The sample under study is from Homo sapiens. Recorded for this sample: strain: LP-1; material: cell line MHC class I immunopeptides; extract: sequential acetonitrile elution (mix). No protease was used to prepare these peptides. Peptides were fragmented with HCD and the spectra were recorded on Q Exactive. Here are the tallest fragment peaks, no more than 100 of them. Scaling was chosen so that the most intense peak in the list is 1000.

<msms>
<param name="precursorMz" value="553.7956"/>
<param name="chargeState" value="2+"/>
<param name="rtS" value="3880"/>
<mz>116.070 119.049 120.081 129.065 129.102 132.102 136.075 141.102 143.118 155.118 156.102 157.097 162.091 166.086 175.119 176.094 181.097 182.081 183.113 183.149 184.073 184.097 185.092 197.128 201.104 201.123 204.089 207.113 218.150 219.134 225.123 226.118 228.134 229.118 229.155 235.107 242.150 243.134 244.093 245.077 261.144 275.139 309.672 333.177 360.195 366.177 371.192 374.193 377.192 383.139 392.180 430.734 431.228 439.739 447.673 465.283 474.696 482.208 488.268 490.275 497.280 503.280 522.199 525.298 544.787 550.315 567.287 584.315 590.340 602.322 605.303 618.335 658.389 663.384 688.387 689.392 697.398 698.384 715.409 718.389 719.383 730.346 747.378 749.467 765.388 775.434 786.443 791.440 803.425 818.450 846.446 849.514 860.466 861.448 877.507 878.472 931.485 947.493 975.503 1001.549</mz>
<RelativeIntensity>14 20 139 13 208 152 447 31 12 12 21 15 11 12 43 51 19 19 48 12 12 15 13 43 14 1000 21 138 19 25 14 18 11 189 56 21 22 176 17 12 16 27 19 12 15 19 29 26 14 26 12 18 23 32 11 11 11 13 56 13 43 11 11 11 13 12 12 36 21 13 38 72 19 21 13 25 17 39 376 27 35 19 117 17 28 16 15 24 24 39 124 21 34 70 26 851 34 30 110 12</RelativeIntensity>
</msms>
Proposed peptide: DLYGRLQEL
Confidence: confident
Next best: none
Formula: C49H79N13O16 | Theoretical neutral mass: 1105.5768 Da | Precursor mass error: -0.1 ppm | Bond coverage: 7 of 8 | Source protein: Bridge-like lipid transfer protein family member 1 (BLTP1, Q2LD37) | Protein's organism: Homo sapiens | Order taken from the database: D1-L2
Peak assignments: 201.123 a2, 878.472 y7, 136.075 immonium Y, 715.409 y6, 229.118 b2, 243.134 y2-H2O, 132.102 y1, 846.446 b7, 861.448 y7-NH3, 698.384 y6-NH3, 818.450 a7, 605.303 b5, 860.466 y7-H2O, 439.739 y7++, 371.192 y3-H2O, 718.389 b6, 431.228 y7-NH3++, 242.150 int(LQ), 658.389 y5, 430.734 y7-H2O++, 697.398 y6-H2O, 261.144 y2, 377.192 int(YGR), 544.787 p-H2O++, 490.275 int(LYGR), 392.180 b3